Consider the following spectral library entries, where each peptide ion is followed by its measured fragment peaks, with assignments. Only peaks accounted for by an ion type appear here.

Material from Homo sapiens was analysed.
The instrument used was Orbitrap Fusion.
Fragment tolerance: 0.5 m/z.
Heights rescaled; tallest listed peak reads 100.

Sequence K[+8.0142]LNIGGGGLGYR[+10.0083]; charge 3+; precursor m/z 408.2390
[
136.10 (22.28%) [immonium Y]
167.13 (17.55%) [y1-H2O]
185.15 (50.88%) [y1]
233.22 (13.23%) [b2-NH3]
296.26 (5.87%) [b6++]
330.16 (7.37%) [y2-H2O]
346.27 (8.73%) [b3-H2O]
347.25 (12.38%) [b3-NH3]
348.23 (13.81%) [y2]
364.31 (17.43%) [b3]
387.25 (11.44%) [y3-H2O]
405.24 (100.00%) [y3]
406.17 (17.85%) [y3 isotope]
449.36 (6.65%) [a4]
460.33 (6.09%) [b4-NH3]
477.35 (9.14%) [b4]
518.33 (14.87%) [y4]
575.34 (15.08%) [y5]
591.40 (6.64%) [b6]
632.34 (7.50%) [y6]
689.37 (13.81%) [y7]
705.46 (10.75%) [b8]
746.37 (7.63%) [y8]
]
Est. probability: 99%

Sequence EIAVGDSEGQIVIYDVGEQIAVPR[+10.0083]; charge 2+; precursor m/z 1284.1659
[
185.13 (26.44%) [y1]
215.12 (22.28%) [a2]
225.01 (10.83%) [b2-H2O]
243.05 (19.20%) [b2]
264.03 (12.43%) [y2-H2O]
282.20 (87.70%) [y2]
296.11 (14.00%) [b3-H2O]
314.12 (29.93%) [b3]
381.15 (17.13%) [y3]
385.23 (13.70%) [a4]
413.19 (12.65%) [b4]
452.23 (28.96%) [y4 or b5-H2O]
557.28 (12.13%) [a6]
565.31 (23.41%) [y5]
693.38 (20.24%) [y6]
783.26 (12.84%) [b8-H2O]
879.48 (42.58%) [y8]
880.50 (25.83%) [y8 isotope]
968.41 (11.62%) [b10-H2O]
978.53 (56.64%) [y9]
979.52 (21.83%) [y9 isotope]
986.45 (18.33%) [b10]
1081.45 (12.15%) [b11-H2O]
1093.52 (40.82%) [y10]
1094.44 (27.64%) [y10 isotope]
1198.58 (11.49%) [b12]
1256.53 (100.00%) [y11]
1257.59 (69.48%) [y11 isotope]
1369.67 (64.11%) [y12]
1370.63 (62.70%) [y12 isotope]
1468.69 (83.15%) [y13]
1469.67 (68.60%) [y13 isotope]
1581.78 (38.53%) [y14]
1582.70 (36.40%) [y14 isotope]
1766.81 (17.55%) [y16]
1767.83 (22.83%) [y16 isotope]
]
Est. probability: 99%